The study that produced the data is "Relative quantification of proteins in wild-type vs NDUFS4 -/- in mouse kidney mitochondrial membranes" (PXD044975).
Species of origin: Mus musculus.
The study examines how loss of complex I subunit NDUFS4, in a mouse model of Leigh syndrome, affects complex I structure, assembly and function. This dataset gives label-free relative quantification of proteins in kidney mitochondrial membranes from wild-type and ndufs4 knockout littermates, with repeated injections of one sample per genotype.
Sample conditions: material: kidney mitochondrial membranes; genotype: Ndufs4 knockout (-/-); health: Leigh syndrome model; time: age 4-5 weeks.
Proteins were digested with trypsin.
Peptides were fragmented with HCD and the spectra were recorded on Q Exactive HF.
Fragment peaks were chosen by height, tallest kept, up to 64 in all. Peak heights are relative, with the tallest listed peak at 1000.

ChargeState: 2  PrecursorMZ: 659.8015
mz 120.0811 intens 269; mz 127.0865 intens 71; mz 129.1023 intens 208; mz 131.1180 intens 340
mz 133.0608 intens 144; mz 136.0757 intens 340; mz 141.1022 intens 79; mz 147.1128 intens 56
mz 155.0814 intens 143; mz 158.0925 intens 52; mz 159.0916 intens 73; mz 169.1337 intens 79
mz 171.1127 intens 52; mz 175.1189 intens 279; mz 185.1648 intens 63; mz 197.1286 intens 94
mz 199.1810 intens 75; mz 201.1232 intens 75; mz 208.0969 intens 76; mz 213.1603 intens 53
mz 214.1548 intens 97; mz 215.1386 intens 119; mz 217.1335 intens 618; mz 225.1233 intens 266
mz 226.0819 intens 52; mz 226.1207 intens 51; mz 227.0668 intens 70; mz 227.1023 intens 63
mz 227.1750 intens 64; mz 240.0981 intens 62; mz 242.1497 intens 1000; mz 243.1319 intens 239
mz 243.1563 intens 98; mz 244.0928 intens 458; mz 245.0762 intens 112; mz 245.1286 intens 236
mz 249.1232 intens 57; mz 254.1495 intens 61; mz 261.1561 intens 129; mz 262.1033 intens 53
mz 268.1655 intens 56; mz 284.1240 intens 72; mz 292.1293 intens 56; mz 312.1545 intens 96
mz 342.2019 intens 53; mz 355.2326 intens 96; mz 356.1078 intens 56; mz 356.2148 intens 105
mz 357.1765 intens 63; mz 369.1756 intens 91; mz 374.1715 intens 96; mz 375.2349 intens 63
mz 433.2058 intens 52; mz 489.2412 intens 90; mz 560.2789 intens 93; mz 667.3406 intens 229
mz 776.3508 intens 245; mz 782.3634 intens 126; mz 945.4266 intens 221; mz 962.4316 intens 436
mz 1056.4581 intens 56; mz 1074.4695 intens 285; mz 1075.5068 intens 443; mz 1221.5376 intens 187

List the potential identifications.
PFEYDYETVR, high, 99%

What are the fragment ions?
y1 175.1189, y3 375.2349, y5 667.3406, y6 782.3634, y7 945.4266, y8 1074.4695, y9 1221.5376, b2 245.1286, b3 374.1715, y1-NH3 158.0925, y8-H2O 1056.4581, a2 217.1335, Imm-F 120.0811, Imm-Y 136.0757

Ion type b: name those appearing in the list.
b2 and b3.

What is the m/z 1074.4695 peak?
That's y8 at m/z 1074.4695, in other words the last 8 residues (EYDYETVR), charge 1+.

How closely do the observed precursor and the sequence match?
m/z calculated: 659.8011. Resulting error: +0.5 ppm.